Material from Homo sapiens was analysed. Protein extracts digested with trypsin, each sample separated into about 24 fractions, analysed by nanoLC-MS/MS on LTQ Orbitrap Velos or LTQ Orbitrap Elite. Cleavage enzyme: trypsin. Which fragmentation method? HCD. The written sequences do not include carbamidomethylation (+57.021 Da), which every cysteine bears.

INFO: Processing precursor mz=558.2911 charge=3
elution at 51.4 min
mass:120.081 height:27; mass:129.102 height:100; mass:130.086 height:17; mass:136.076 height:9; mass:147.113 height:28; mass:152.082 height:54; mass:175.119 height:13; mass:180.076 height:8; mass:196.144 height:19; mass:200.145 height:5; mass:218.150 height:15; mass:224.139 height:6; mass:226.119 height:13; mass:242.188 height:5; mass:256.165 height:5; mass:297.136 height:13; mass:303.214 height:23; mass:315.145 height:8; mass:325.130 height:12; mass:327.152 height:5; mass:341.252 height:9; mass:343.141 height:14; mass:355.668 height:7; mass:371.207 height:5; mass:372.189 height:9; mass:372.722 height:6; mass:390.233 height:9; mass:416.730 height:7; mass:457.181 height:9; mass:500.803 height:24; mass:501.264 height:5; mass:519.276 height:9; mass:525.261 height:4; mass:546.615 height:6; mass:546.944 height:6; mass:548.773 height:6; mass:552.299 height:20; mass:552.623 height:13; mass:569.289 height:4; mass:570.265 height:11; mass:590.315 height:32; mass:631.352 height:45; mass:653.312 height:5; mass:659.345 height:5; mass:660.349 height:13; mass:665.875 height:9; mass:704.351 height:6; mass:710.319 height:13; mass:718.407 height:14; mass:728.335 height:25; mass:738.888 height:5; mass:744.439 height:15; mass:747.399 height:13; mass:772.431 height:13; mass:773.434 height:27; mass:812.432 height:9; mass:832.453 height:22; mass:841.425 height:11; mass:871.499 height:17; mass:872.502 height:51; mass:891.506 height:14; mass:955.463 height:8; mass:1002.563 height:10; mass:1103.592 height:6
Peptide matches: {"(ac)-HYGGLTGLNKAETAAK": 0.99}
Chemical formula: C73H117N21O24
Cleavages seen: 13 of 15
Order taken from the database: T13-A14
Marked peaks:
m/z 147.113: y1
m/z 218.150: y2
m/z 390.233: y4
m/z 519.276: y5
m/z 590.315: y6
m/z 718.407: y7
m/z 832.453: y8
m/z 416.730: y8++
m/z 1002.563: y10
m/z 1103.592: y11
m/z 552.299: y11++
m/z 665.875: y14++
m/z 747.399: y15++
m/z 180.076: b1
m/z 343.141: b2
m/z 457.181: b4
m/z 570.265: b5
m/z 728.335: b7
m/z 841.425: b8
m/z 955.463: b9
m/z 129.102: y1-H2O
m/z 130.086: y1-NH3
m/z 501.264: y5-H2O
m/z 738.888: y15-NH3++
m/z 325.130: b2-H2O
m/z 653.312: b6-H2O
m/z 327.152: b6-H2O++
m/z 710.319: b7-H2O
m/z 355.668: b7-H2O++
m/z 569.289: b11-NH3++
m/z 152.082: a1
m/z 315.145: a2
m/z 552.623: precursor-NH3+++
m/z 136.076: immonium Y